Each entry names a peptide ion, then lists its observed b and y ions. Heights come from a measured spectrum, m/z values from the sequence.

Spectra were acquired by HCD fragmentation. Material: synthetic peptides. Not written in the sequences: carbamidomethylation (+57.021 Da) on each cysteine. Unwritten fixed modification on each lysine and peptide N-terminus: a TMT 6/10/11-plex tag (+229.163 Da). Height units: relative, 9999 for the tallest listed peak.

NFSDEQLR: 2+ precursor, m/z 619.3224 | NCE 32
    peak 175.119 I=7299 = y(1)+
    peak 288.203 I=700 = y(2)+
    peak 344.213 I=2600 = b(1)+
    peak 416.262 I=2600 = y(3)+
    peak 491.282 I=1500 = b(2)+
    peak 545.304 I=9101 = y(4)+
    peak 578.314 I=1400 = b(3)+
    peak 660.331 I=500 = y(5)+
    peak 693.341 I=9999 = b(4)+
    peak 747.363 I=1300 = y(6)+
    peak 822.383 I=3899 = b(5)+
    peak 894.432 I=1800 = y(7)+
    peak 950.442 I=5200 = b(6)+
    peak 1063.526 I=2400 = b(7)+

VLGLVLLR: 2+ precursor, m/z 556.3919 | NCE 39
    peak 175.119 I=9999 = y(1)+
    peak 288.203 I=600 = y(2)+
    peak 329.239 I=4899 = b(1)+
    peak 401.287 I=500 = y(3)+
    peak 442.323 I=1700 = b(2)+
    peak 499.344 I=2199 = b(3)+
    peak 500.355 I=800 = y(4)+
    peak 612.428 I=6298 = b(4)+
    peak 613.440 I=1800 = y(5)+
    peak 670.461 I=2099 = y(6)+
    peak 711.497 I=7499 = b(5)+
    peak 783.545 I=4099 = y(7)+
    peak 824.581 I=3798 = b(6)+
    peak 937.665 I=800 = b(7)+

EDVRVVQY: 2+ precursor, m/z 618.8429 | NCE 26
    peak 464.277 I=1000 = b(6)++
    peak 474.240 I=7997 = b(2)+
    peak 528.306 I=3000 = b(7)++
    peak 763.446 I=9999 = y(6)+

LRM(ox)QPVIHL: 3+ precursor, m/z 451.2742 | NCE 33
    peak 132.102 I=937 = y(1)+
    peak 250.181 I=312 = b(2)++
    peak 269.161 I=4375 = y(2)+
    peak 323.699 I=312 = b(3)++
    peak 343.254 I=156 = b(1)+
    peak 382.245 I=312 = y(3)+
    peak 387.728 I=1719 = b(4)++
    peak 436.255 I=937 = b(5)++
    peak 485.789 I=9687 = b(6)++
    peak 542.331 I=9999 = b(7)++
    peak 578.366 I=625 = y(5)+
    peak 610.860 I=625 = b(8)++
    peak 970.571 I=469 = b(6)+
    peak 1083.655 I=312 = b(7)+

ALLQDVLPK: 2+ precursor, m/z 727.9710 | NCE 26
    peak 301.207 I=1600 = b(1)+
    peak 376.276 I=600 = y(1)+
    peak 414.291 I=2300 = b(2)+
    peak 473.328 I=9999 = y(2)+
    peak 527.375 I=2700 = b(3)+
    peak 586.413 I=2300 = y(3)+
    peak 655.434 I=1700 = b(4)+
    peak 685.481 I=4099 = y(4)+
    peak 770.461 I=5297 = b(5)+
    peak 800.508 I=1899 = y(5)+
    peak 869.529 I=2700 = b(6)+
    peak 928.567 I=1999 = y(6)+
    peak 982.613 I=6601 = b(7)+
    peak 1041.651 I=1600 = y(7)+
    peak 1154.735 I=1000 = y(8)+